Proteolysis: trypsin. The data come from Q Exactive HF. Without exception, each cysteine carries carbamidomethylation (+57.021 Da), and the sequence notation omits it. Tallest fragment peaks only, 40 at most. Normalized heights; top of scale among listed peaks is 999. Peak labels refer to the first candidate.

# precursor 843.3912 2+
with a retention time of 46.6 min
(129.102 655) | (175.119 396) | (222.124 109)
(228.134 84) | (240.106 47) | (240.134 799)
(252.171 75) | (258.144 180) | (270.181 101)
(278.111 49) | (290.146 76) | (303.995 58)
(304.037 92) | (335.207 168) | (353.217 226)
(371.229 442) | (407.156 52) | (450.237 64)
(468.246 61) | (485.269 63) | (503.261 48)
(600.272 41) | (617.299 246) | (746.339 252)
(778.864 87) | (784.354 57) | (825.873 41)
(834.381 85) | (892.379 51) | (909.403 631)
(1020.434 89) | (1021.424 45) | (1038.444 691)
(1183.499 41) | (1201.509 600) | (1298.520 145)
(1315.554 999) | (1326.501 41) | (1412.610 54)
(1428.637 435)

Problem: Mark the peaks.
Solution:
175.119 → y1
290.146 → y2
503.261 → y4
617.299 → y5
746.339 → y6
909.403 → y7
1038.444 → y8
1201.509 → y9
1315.554 → y10
1428.637 → y11
778.864 → y12^2
258.144 → b2
371.229 → b3
485.269 → b4
600.272 → y5-17
892.379 → y7-17
1020.434 → y8-18
1021.424 → y8-17
1183.499 → y9-18
1298.520 → y10-17
240.134 → b2-18
353.217 → b3-18
468.246 → b4-17
834.381 → precursor-18^2
228.134 → internal IN
278.111 → internal NY
407.156 → internal NYE

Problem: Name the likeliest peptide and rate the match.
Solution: EKINYEYENNVDR, very strong, 99%

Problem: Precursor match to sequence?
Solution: Error in ppm: -0.8 (calculated m/z 843.3919).